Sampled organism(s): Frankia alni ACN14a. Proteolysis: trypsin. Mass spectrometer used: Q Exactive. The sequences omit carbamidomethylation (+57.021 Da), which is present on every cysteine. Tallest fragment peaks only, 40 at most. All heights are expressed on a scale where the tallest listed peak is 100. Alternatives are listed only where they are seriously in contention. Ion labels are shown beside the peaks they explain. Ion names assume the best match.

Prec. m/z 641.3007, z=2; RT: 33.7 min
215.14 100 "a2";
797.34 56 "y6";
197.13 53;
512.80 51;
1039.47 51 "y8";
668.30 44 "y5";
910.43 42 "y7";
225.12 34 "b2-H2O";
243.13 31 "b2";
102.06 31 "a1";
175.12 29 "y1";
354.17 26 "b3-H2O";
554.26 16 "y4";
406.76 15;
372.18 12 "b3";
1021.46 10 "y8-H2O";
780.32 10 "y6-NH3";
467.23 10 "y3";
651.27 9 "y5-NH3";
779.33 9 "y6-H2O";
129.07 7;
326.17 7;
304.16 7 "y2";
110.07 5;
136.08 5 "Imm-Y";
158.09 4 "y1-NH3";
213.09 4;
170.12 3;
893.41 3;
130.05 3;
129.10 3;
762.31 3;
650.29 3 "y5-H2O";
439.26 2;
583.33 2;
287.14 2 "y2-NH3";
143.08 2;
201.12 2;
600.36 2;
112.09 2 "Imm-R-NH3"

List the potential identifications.
* EIELENSYER, 99%

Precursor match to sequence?
Calculated m/z 641.3015 implies an error of -1.3 ppm.

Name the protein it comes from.
Chaperonin GroEL 3 (groEL3, Q0RBS5), residues 58 to 67.

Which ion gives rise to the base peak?
The ion observed at m/z 215.14 is a2. It represents the first 2 residues (EI), charge 1+, minus CO.

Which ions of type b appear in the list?
b2 and b3.